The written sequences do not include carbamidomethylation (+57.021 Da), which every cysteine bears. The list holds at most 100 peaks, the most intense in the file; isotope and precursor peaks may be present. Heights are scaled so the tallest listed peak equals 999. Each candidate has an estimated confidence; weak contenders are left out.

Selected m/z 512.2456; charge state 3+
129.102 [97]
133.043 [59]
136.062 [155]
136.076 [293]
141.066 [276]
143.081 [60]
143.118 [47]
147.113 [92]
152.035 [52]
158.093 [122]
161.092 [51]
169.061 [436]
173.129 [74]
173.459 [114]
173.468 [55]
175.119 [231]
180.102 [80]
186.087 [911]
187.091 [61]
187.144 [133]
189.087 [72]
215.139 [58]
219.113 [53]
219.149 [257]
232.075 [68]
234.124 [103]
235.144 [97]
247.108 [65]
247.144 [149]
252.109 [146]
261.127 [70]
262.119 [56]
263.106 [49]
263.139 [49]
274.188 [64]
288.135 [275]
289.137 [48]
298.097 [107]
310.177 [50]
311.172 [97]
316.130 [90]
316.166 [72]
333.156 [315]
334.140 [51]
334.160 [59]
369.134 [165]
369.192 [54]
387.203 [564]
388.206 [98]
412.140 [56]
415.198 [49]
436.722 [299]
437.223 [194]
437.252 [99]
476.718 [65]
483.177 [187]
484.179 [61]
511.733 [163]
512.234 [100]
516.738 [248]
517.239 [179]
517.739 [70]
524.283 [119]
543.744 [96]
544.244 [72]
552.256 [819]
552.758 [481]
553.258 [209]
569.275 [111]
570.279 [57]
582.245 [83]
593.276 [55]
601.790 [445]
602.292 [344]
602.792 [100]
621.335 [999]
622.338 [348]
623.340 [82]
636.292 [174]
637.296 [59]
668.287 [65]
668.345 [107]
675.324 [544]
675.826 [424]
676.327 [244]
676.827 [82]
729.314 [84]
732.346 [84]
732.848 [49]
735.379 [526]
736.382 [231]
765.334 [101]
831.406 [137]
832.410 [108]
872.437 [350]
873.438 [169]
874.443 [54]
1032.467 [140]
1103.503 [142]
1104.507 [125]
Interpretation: ANFVACHNPSYVR (prob. 99%)
Chemical formula: C67H99N21O19S | Calculated monoisotopic mass: 1533.7147 Da | Precursor error: +0.2 ppm | Share of listed intensity explained: 75% | Bonds covered: 12 of 12 | Residues the ladder does not order: none
Fragment ions:
175.119	y(1)
274.188	y(2)
437.252	y(3)
524.283	y(4)
621.335	y(5)
311.172	y(5)(2+)
735.379	y(6)
872.437	y(7)
436.722	y(7)(2+)
1032.467	y(8)
516.738	y(8)(2+)
1103.503	y(9)
552.256	y(9)(2+)
601.790	y(10)(2+)
675.324	y(11)(2+)
732.346	y(12)(2+)
186.087	b(2)
333.156	b(3)
543.744	y(9)-NH3(2+)
593.276	y(10)-NH3(2+)
169.061	b(2)-NH3
316.130	b(3)-NH3
415.198	b(4)-NH3
158.093	a(2)
219.149	internal-FV-CO
232.075	internal-AC
234.124	internal-NF-CO
235.144	internal-YV-CO
247.144	internal-FV
252.109	internal-HN
262.119	internal-NF
263.139	internal-YV
298.097	internal-CH
369.134	internal-ACH
412.140	internal-CHN
483.177	internal-ACHN
133.043	Imm-C(cam)
136.076	Imm-Y
187.091	b(2) iso1
334.160	b(3) iso1
437.223	y(7)(2+) iso1
484.179	internal-ACHN iso1
517.239	y(8)(2+) iso1
517.739	y(8)(2+) iso2
544.244	y(9)-NH3(2+) iso1
552.758	y(9)(2+) iso1
553.258	y(9)(2+) iso2
602.292	y(10)(2+) iso1
602.792	y(10)(2+) iso2
622.338	y(5) iso1
623.340	y(5) iso2
675.826	y(11)(2+) iso1
676.327	y(11)(2+) iso2
676.827	y(11)(2+) iso3
732.848	y(12)(2+) iso1
736.382	y(6) iso1
873.438	y(7) iso1
874.443	y(7) iso2
1104.507	y(9) iso1

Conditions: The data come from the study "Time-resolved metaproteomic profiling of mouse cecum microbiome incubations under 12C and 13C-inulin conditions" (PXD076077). The protein sample was treated with trypsin for digestion. Acquisition: HCD on Orbitrap Fusion.